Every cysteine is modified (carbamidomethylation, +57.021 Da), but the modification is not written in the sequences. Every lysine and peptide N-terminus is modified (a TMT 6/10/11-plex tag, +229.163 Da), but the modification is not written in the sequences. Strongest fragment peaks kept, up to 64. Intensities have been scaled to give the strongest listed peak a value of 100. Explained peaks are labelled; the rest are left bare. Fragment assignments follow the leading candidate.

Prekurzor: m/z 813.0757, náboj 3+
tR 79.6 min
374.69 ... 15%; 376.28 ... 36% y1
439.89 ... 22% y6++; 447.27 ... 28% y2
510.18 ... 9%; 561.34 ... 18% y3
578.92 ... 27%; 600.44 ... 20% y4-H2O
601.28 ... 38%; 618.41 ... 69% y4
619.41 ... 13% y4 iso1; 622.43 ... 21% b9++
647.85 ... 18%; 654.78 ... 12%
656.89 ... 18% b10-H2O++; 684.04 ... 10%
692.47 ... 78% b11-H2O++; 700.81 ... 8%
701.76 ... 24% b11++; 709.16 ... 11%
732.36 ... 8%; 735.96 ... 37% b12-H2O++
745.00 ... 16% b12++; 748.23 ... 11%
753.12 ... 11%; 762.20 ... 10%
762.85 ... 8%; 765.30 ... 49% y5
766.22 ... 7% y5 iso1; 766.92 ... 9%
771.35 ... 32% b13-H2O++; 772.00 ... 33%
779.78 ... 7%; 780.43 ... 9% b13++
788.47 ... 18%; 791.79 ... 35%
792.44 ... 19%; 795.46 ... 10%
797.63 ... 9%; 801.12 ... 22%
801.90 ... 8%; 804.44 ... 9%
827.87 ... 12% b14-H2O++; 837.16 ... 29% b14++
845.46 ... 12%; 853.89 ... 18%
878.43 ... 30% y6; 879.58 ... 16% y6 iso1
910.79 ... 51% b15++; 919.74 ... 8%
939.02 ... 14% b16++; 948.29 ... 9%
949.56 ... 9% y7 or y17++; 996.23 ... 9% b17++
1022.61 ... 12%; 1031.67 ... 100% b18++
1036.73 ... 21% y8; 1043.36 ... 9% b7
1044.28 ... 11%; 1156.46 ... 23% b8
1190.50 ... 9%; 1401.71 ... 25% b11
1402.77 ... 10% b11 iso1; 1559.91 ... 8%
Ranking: {"YFD[Dehydrated]SFGDLSSASAIM[Oxidation]GNAK": "less likely", "YFDS[Dehydrated]FGDLSSASAIM[Oxidation]GNAK": "less likely", "YFDSFGD[Dehydrated]LSSASAIM[Oxidation]GNAK": "less likely"}
The doubt is over which residue is modified.

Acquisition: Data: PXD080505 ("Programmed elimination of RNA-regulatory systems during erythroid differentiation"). The study's record names Homo sapiens and Mus musculus. Proteolysis: trypsin. Dissociation method: CID. Fragment tolerance: 0.5 m/z.